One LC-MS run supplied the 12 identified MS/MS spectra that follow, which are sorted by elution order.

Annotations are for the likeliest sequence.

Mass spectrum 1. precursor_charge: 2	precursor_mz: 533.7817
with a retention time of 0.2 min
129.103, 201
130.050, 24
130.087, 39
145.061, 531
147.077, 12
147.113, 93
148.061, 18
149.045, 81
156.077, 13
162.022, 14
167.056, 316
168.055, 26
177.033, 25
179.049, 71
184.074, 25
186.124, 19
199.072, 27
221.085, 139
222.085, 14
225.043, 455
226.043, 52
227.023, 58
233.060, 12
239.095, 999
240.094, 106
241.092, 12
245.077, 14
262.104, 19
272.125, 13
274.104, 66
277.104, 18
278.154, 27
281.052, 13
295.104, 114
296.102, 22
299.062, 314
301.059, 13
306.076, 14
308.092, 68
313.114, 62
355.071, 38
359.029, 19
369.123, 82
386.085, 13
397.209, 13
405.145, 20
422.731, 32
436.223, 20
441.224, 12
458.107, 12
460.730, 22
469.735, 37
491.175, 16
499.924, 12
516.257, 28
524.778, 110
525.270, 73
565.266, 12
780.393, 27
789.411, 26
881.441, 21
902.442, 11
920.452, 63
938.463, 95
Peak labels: y1+ +K (147.113); y2+ +M (278.154); y4+ +SA (436.223); y5+ +E (565.266); y7+ +SK (780.393); y8+ +T (881.441); y8++ (441.224); y9+ +G (938.463); y9++ (469.735); b2+ +KG (186.124); b8+ (789.411); b9+ +M (920.452); b9++ (460.730); y1-H2O+ (129.103); y1-NH3+ (130.087); b9-H2O+ (902.442); precursor-H2O++ (524.778); precursor-NH3++ (525.270)
Best hit: KGTSKESAMK
Est. probability: 90%
Lower-ranked matches: nothing close

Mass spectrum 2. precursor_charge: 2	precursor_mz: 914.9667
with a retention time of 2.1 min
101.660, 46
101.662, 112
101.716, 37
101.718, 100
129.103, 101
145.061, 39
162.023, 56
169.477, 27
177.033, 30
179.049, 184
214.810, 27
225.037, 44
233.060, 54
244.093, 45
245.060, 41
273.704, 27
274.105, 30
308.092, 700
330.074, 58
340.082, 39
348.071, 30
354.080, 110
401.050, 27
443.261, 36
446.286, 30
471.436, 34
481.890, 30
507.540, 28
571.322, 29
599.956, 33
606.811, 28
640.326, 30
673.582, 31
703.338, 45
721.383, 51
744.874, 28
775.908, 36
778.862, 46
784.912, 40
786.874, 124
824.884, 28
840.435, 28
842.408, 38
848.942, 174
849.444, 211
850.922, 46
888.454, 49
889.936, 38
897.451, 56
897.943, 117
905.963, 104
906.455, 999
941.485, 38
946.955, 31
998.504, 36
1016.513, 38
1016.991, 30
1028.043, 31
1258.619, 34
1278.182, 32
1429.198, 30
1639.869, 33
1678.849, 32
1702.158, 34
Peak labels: y7+ (703.338); y9+ +GK (888.454); y10+ +Q (1016.513); y12+ +QN (1258.619); y16++ (786.874); y17++ +K (850.922); b4+ (443.261); b6+ +GA (571.322); b9+ +QNQ (941.485); b10+ +G (998.504); b16++ (784.912); b17++ +Q (848.942); y2-NH3+ (244.093); y17-NH3++ (842.408); b16-H2O++ (775.908); b17-NH3++ (840.435); precursor-H2O++ (905.963); precursor-NH3++ (906.455); b17++ iso1 (849.444)
Best hit: KKGEGAQNQGKKGEGAQN
Est. probability: 99%
Lower-ranked matches: nothing close

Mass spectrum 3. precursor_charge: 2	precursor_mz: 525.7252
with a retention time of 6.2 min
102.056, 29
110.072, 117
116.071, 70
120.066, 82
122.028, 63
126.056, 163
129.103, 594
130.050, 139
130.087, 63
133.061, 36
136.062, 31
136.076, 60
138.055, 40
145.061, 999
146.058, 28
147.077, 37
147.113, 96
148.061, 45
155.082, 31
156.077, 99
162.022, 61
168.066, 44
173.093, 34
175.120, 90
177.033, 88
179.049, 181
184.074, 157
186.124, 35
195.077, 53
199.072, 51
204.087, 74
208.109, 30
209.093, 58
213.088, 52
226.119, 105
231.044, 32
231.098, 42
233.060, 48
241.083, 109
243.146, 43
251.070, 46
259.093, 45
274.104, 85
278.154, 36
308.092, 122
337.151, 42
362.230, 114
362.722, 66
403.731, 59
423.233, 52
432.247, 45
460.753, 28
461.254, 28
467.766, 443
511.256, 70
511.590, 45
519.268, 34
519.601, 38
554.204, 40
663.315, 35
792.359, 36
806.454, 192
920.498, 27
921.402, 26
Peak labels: y1+ +K (147.113); y2+ +M (278.154); y5+ +EQQ (663.315); y6+ +E (792.359); y7+ +E (921.402); b2+ +EE (259.093); y1-H2O+ (129.103); y1-NH3+ (130.087); b2-H2O+ (241.083); a1+ (102.056); a2+ (231.098)
Best hit: EEEEQQMK
Est. probability: 90%
Lower-ranked matches: nothing close

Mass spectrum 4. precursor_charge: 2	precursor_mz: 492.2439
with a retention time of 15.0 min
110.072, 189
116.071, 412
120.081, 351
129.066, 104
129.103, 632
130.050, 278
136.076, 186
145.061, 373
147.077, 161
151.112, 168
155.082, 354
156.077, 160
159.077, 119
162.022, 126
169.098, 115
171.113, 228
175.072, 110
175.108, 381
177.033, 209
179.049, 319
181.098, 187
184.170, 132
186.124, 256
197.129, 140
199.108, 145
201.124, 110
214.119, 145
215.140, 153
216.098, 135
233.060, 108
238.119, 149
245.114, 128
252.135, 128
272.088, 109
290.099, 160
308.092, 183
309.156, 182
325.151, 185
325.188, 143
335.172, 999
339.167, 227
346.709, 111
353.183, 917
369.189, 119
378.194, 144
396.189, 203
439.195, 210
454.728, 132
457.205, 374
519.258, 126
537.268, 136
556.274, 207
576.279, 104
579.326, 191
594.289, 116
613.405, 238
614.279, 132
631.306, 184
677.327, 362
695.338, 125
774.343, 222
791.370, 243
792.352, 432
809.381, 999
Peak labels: y2+ +VG (175.108); y7+ (631.306); b2+ +PG (155.082); b3+ +P (252.135); b4+ +T (353.183); b6+ +PS (537.268); b7+ +G (594.289); b8+ +T (695.338); b9+ +N (809.381); y7-NH3+ (614.279); b4-H2O+ (335.172); b6-H2O+ (519.258); b7-H2O+ (576.279); b8-H2O+ (677.327); b9-H2O+ (791.370); b9-NH3+ (792.352); a4+ (325.188); int PSGTN (457.205); int PSGTNV (556.274)
Best hit: PGPTPSGTNVG
Est. probability: 99%
Lower-ranked matches: nothing close

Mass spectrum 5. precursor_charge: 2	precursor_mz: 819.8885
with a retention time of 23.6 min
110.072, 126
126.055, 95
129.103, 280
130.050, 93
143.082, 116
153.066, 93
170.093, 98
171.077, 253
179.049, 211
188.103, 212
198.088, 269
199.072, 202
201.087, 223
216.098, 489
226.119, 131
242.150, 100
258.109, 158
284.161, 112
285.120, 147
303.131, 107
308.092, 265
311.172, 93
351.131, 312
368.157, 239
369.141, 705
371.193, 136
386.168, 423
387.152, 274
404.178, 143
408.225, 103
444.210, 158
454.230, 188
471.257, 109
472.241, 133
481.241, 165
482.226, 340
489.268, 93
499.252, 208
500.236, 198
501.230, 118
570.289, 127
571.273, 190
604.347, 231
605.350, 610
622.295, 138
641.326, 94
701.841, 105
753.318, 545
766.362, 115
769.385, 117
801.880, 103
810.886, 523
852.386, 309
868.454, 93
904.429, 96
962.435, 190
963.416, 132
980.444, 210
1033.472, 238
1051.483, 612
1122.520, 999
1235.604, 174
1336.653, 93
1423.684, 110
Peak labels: y4+ (444.210); y5+ +G (501.230); y7+ +HD (753.318); y8+ +V (852.386); y9+ +Q (980.444); y10+ +A (1051.483); y11+ +A (1122.520); y12+ +I (1235.604); y13+ +T (1336.653); y14+ +S (1423.684); b2+ +QS (216.098); b3+ +S (303.131); b4+ +T (404.178); y2-H2O+ (201.087); y9-H2O+ (962.435); y9-NH3+ (963.416); y10-H2O+ (1033.472); b2-H2O+ (198.088); b2-NH3+ (199.072); b3-H2O+ (285.120); b4-H2O+ (386.168); b4-NH3+ (387.152); b5-H2O+ (499.252); b5-NH3+ (500.236); b6-H2O+ (570.289); b6-NH3+ (571.273); b7-H2O+ (641.326); b8-H2O+ (769.385); b9-H2O+ (868.454); b14-H2O++ (701.841); b15-H2O++ (766.362); a2+ (188.103); precursor-H2O++ (810.886); int AA (143.082); int PQ (226.119); int QE (258.109); imm. H (110.072)
Best hit: QSSTIAAQVHDGPQEA
Est. probability: 99%
Lower-ranked matches: nothing close

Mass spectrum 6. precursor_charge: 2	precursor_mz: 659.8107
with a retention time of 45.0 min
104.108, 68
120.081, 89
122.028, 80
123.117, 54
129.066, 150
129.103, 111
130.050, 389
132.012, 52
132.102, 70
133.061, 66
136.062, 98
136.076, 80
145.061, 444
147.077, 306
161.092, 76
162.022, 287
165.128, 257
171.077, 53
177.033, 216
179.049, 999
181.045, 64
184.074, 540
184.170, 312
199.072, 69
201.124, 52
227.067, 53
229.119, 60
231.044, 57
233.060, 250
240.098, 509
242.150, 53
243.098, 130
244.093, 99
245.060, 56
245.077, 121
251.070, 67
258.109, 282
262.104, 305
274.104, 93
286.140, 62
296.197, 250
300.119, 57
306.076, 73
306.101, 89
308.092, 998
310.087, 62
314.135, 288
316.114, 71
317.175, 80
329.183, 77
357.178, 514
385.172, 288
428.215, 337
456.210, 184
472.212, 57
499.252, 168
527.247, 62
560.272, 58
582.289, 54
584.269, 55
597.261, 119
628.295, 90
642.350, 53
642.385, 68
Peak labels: y1+ +Q (147.077); y2+ +D (262.104); b1+ +(+42.01)-S (130.050); b2+ +Q (258.109); b3+ +V (357.178); b4+ +A (428.215); b5+ +A (499.252); b6+ +E (628.295); y1-H2O+ (129.066); y2-H2O+ (244.093); y2-NH3+ (245.077); b2-H2O+ (240.098); a3+ (329.183); int VAA (242.150); int GLD (286.140)
Best hit: (+42.01)-SQVAAESTAGLDQ
Est. probability: 99%
Lower-ranked matches: nothing close

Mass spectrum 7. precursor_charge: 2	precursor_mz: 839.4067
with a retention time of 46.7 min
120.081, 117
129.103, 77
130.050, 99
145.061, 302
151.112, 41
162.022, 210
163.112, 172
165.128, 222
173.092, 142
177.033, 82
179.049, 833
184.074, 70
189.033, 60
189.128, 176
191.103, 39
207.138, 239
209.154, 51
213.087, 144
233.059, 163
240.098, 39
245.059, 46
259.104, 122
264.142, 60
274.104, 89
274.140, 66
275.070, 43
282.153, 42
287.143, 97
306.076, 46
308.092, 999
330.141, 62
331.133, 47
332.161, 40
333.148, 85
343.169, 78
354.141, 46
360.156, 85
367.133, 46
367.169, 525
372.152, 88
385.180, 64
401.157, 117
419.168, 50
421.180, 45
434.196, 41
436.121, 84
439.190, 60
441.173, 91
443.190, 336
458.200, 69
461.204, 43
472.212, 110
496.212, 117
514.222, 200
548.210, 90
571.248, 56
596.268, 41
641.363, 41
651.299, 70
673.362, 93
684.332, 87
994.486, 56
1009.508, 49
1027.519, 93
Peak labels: y2+ +AT (191.103); y6+ (651.299); y10+ (994.486); b4+ (372.152); b5+ +A (443.190); b6+ +Q (571.248); b7+ +I (684.332); b11+ (1027.519); y3-H2O+ (274.140); b3-H2O+ (240.098); b4-H2O+ (354.141); b11-H2O+ (1009.508); a2+ (173.092); imm. F (120.081)
Best hit: (+42.01)-ASGNAQIGKSAPDFTAT
Est. probability: 90%
Lower-ranked matches: nothing close

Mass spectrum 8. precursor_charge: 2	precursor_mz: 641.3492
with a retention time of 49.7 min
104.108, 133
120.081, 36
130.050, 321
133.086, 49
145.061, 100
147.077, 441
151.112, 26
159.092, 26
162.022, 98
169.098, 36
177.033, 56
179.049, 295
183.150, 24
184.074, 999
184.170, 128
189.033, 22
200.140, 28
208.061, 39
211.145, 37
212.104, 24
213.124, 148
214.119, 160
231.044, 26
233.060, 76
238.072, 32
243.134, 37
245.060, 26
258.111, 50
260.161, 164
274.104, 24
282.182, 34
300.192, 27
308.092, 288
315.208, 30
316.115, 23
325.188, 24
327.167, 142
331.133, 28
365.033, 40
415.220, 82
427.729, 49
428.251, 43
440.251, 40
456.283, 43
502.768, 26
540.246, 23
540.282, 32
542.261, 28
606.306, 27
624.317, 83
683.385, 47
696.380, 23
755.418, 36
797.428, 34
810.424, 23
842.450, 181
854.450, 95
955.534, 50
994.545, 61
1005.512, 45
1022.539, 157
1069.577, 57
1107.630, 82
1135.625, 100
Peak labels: y1+ +Q (147.077); y2+ +L (260.161); y4+ +PA (428.251); y7+ +RNG (755.418); y8+ +S (842.450); y9+ +L (955.534); y10+ +N (1069.577); b2+ +(+42.01)-AV (213.124); b3+ +N (327.167); b4+ +L (440.251); b6+ +SR (683.385); b7+ +N (797.428); b8+ +G (854.450); b8++ (427.729); b10+ +PA (1022.539); b11+ +L (1135.625); y1-NH3+ (130.050); y2-NH3+ (243.134); b10-NH3+ (1005.512); b10-H2O++ (502.768); a10+ (994.545); a11+ (1107.630); int PAL (282.182)
Best hit: (+42.01)-AVNLSRNGPALQ
Est. probability: 99%
Lower-ranked matches: nothing close

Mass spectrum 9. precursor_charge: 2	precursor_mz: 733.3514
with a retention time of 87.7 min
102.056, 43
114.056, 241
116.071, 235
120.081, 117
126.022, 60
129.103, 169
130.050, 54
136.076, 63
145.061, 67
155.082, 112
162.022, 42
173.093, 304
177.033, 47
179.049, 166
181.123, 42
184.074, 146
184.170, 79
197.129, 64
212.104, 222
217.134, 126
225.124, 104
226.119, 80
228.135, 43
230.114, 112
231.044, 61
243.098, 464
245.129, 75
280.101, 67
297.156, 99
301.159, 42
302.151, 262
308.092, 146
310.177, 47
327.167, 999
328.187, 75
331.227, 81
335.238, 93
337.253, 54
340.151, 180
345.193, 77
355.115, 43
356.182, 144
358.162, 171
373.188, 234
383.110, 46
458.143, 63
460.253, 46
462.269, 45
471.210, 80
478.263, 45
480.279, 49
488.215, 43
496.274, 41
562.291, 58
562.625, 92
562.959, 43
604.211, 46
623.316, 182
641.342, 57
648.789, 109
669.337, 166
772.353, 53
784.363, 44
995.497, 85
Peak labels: y1+ +P (116.071); y2+ +G (173.093); y3+ +G (230.114); y4+ +P (327.167); y8+ (623.316); y12+ (995.497); b1+ +(+42.01)-A (114.056); b2+ +E (243.098); b3+ +L (356.182); b4+ +D (471.210); b7+ +PFG (772.353); y2-H2O+ (155.082); y3-H2O+ (212.104); a3+ (328.187); int PF-CO (217.134); int GAP (226.119); int PF (245.129); int GAPA (297.156); int PFG (302.151); int ELD-H2O (340.151); int ELD (358.162); int PFGA (373.188); imm. E (102.056); imm. F (120.081)
Best hit: (+42.01)-AELDPFGAPAGAPGGP
Est. probability: 99%
Lower-ranked matches: nothing close

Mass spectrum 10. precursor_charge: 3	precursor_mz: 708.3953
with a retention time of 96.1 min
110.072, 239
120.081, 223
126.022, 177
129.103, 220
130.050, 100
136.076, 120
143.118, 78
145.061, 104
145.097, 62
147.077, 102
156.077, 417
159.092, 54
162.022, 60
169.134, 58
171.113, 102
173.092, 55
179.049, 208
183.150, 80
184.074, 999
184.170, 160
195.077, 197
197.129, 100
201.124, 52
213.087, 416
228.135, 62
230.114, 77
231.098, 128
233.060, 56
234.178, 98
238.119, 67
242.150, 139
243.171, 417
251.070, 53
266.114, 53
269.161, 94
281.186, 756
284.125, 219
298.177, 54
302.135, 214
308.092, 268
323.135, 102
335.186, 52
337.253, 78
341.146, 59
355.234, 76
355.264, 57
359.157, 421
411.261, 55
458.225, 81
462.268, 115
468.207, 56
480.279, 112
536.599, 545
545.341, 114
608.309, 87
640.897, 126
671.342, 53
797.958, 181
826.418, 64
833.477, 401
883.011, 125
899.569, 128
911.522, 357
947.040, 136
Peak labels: y1+ +H (156.077); y2+ +L (269.161); y11++ (640.897); y14++ +AQD (797.958); y15++ +A (833.477); y16++ +V (883.011); y17++ +G (911.522); y18++ +A (947.040); b1+ +(+42.01)-S (130.050); b2+ +T (231.098); b3+ +A (302.135); b4+ +G (359.157); b5+ +V (458.225); b2-H2O+ (213.087); b3-H2O+ (284.125); b4-H2O+ (341.146); int AGV (228.135); int TAG (230.114); int VAA (242.150); imm. H (110.072); imm. F (120.081)
Best hit: (+42.01)-STAGVAAQDIRVPLKTGFLH
Est. probability: 90%
Lower-ranked matches: nothing close

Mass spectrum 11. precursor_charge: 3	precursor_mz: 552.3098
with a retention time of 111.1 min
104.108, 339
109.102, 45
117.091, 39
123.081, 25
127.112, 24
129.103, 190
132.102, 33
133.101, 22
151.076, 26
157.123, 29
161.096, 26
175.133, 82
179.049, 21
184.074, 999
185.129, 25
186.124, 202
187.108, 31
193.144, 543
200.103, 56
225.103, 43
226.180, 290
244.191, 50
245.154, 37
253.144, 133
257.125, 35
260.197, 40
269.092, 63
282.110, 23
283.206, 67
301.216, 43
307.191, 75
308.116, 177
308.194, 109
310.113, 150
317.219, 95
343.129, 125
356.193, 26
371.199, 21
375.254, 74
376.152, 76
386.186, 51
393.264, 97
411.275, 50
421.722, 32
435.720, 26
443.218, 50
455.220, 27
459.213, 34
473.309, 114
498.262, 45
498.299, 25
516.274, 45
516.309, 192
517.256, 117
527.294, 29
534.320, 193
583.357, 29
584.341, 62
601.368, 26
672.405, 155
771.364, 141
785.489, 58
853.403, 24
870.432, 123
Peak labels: y1+ +L (132.102); y2+ +K (260.197); y3+ +G (317.219); y5+ +GV (473.309); y6+ +Q (601.368); y7+ +A (672.405); y8+ +I (785.489); b5+ (527.294); b7+ +ED (771.364); b7++ (386.186); b8+ +V (870.432); b8++ (435.720); y6-NH3+ (584.341); b8-NH3+ (853.403)
Best hit: NGKNIEDVIAQGVGKL
Est. probability: 99%
Lower-ranked matches: nothing close

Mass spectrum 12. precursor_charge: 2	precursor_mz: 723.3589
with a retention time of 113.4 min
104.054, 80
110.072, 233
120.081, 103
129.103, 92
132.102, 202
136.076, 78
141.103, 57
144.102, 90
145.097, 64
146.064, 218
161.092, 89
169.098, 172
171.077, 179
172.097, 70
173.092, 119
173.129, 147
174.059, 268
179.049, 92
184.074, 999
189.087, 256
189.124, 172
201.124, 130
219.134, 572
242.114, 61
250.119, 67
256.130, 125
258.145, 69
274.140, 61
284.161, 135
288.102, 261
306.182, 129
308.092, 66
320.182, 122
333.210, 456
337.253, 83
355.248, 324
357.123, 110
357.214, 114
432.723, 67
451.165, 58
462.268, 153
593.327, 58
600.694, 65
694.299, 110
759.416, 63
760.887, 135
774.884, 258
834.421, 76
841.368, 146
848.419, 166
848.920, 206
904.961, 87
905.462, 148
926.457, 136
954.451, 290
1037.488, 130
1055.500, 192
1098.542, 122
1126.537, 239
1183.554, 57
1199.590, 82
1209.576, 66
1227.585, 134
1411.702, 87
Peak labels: y1+ +L (132.102); y2+ +S (219.134); y3+ +T (320.182); b1+ +(+42.01)-M (174.059); b2+ +N (288.102); b3+ +Y (451.165); b5+ +SR (694.299); b6+ +F (841.368); b7+ +L (954.451); b8+ +T (1055.500); b9+ +A (1126.537); b10+ +T (1227.585); y2-H2O+ (201.124); b8-H2O+ (1037.488); b10-H2O+ (1209.576); a1+ (146.064); a7+ (926.457); a9+ (1098.542); a10+ (1199.590); int TAT-H2O (256.130); int TAT (274.140); imm. M (104.054); imm. F (120.081); imm. Y (136.076)
Best hit: (+42.01)-MNYSRFLTATSL
Est. probability: 99%
Lower-ranked matches: nothing close

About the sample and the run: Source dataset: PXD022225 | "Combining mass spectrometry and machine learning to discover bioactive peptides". The sample was sourced from Mus musculus. Recorded for this sample: material: liver; strain: C57BL/KS; genotype: Lepr db/+; health: lean control; time: age 15 weeks. The analysis was done without digesting the sample with a protease. Spectra were acquired by HCD fragmentation.